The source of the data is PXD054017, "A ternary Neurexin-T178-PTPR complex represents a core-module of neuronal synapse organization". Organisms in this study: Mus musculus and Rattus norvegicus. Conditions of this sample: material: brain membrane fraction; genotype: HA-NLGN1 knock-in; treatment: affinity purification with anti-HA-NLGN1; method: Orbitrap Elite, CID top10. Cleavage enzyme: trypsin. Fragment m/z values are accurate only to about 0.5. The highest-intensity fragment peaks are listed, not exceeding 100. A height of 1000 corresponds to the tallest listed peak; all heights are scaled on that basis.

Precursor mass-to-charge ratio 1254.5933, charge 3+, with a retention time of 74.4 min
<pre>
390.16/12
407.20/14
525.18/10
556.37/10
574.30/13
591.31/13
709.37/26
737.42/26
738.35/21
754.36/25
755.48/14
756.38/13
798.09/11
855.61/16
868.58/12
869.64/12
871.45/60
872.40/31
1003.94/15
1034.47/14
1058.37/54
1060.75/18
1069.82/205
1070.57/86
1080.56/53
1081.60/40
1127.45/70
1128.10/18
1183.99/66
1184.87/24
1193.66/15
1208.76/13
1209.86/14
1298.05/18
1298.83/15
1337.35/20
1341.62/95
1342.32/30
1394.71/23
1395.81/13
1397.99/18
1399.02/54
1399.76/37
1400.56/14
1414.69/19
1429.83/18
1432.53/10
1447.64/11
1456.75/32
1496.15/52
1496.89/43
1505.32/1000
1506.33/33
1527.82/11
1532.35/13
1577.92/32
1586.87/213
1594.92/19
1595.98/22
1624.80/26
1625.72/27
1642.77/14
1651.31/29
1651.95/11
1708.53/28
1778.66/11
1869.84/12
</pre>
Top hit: LAYNEYPDDSLDLDPSMLDSIWKPDLFFANEK
Confidence in the match: confident
Bonds covered: 7 of 31; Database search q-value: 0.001; Neutral mass: 3760.758 Da; Order not shown by the fragments: L1-Y6, P7-D8, D9-D12, P15-I21, W22-K23, P24-K32
Peak assignments: 754.36 b6+ | 1069.82 y18++ | 1080.56 y9+ | 1127.45 y19++ | 1183.99 y20++ | 1341.62 b23++ or y23++ | 1394.71 y11+ | 1395.81 y11+ iso1 | 1399.02 y24++ | 1624.80 b14+ | 1625.72 b14+ iso1